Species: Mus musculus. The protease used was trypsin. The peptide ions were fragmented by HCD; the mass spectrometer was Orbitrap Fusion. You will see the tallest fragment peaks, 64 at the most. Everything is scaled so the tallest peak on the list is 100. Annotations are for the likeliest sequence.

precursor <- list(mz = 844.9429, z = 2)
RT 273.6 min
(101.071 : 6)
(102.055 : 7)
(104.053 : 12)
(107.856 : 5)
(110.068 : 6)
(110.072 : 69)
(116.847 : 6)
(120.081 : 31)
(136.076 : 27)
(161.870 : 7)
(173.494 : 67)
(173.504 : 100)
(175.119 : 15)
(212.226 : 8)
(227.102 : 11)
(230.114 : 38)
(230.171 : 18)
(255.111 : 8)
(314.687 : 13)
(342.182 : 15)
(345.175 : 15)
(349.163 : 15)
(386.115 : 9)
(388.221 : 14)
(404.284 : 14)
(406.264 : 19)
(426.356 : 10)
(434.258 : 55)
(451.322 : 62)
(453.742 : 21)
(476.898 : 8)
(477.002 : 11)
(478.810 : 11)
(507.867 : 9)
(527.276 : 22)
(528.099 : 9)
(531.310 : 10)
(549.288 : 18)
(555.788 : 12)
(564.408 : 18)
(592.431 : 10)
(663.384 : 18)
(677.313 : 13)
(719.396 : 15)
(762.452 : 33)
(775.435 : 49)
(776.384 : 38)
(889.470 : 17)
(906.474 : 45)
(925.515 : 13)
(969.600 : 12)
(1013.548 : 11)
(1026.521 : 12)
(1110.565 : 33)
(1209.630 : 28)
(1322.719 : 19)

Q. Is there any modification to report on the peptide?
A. Yes. Modification(s): a TMTpro tag on the N-terminus.

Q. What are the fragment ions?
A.
- 102.055: immonium E
- 104.053: immonium M
- 110.072: immonium H
- 120.081: immonium F
- 230.114: y2
- 342.182: PPF internal
- 349.163: y3-H2O
- 406.264: a1
- 434.258: b1
- 531.310: b2
- 677.313: PPFMFG internal
- 775.435: b4
- 906.474: b5
- 1110.565: b7
- 1209.630: b8
- 1322.719: b9

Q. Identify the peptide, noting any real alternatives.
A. [+304.2071]-EPPFMFGVLHPN (almost certain)

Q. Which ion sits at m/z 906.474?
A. The peak at m/z 906.474 is b5: the first 5 residues (EPPFM), charge 1+.

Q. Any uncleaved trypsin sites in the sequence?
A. It has none.

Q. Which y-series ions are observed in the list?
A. y2.